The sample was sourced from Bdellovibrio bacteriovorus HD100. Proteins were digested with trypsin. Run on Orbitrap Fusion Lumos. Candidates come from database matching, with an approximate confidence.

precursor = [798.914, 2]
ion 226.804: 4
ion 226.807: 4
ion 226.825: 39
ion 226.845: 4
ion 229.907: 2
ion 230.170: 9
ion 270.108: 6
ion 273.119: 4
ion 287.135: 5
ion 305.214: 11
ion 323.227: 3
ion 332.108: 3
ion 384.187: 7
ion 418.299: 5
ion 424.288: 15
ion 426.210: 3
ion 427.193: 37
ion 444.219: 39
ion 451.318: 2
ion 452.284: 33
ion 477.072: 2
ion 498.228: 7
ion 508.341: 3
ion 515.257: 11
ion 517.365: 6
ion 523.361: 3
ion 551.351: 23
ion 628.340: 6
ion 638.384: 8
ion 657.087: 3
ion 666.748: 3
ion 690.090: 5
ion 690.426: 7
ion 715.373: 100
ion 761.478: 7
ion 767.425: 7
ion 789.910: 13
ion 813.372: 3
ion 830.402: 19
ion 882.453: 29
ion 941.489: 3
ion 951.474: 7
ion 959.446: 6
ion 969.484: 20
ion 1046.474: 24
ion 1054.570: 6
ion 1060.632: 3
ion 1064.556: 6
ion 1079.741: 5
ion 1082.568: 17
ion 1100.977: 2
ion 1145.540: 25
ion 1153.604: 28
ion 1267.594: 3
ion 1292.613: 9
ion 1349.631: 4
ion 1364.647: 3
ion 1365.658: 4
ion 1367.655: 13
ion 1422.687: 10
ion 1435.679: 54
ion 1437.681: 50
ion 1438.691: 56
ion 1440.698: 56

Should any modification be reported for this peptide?
Yes. To report: a TMTpro tag on the N-terminus.

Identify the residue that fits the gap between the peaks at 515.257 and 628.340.
The gap amounts to 113.083; the matching residue is leucine or isoleucine (L/I) at residue mass 113.084.

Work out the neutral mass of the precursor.
1595.813 Da, from (m/z − 1.00728) × 2.

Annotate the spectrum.
444.22	y_4
515.26	y_5 +A
628.34	y_6 +L
715.37	y_7 +S
830.40	y_8 +D
959.45	y_9 +E
1046.47	y_10 +S
1145.54	y_11 +V
452.28	b_1 +[TMTpro]-F
551.35	b_2 +V
638.38	b_3 +S
767.43	b_4 +E
882.45	b_5 +D
969.48	b_6 +S
1082.57	b_7 +L
1153.60	b_8 +A
273.12	y_2-NH3
426.21	y_4-H2O
427.19	y_4-NH3
498.23	y_5-NH3
813.37	y_8-NH3
951.47	b_6-H2O
1064.56	b_7-H2O
424.29	a_1
523.36	a_2
941.49	a_6
1054.57	a_7
789.91	precursor-H2O²⁺
270.11	PGD internal
332.11	SED internal
305.21	tag ion

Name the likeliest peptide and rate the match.
[TMTpro]-FVSEDSLAPGDR
Confidence in the match: confident
Next best: nothing close

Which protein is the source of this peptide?
Membrane protein necessary for nodulation/competitiveness (nfeD, Q6MKS8), residues 396 to 407.